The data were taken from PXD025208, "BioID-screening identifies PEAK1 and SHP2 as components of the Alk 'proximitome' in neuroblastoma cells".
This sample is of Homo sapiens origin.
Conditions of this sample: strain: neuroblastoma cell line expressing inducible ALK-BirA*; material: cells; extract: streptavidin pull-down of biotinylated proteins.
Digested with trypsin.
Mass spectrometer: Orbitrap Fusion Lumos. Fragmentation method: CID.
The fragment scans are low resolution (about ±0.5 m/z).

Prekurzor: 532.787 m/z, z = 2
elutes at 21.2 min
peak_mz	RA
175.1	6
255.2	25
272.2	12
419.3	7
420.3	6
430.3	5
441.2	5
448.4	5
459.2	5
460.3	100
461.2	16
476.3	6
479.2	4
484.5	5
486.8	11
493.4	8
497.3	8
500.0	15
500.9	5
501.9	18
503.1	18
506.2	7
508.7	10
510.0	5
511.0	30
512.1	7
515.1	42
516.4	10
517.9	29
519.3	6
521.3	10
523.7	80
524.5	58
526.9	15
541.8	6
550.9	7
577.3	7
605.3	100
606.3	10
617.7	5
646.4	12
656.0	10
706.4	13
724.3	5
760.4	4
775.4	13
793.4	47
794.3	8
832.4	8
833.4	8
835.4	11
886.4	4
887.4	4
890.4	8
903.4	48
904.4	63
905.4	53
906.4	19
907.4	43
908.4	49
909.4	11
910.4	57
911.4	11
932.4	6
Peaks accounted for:
mz,ion
175.1,y1
272.2,y2
460.3,y4
646.4,y6
419.3,b1
476.3,b2
605.3,b3
706.4,b4
793.4,b5
890.4,b6
255.2,y2-NH3
775.4,b5-H2O
448.4,a2
577.3,a3
523.7,precursor-H2O++
461.2,y4 isotope
606.3,b3 isotope
794.3,b5 isotope
Best candidate: [TMTpro]-NGETSPR
Estimated probability: 98%
Modifications: a TMTpro tag on the N-terminus | Molecular formula: C37[13C]7H74N12[15N]2O16 | Backbone bonds with an ion: 6 of 6 | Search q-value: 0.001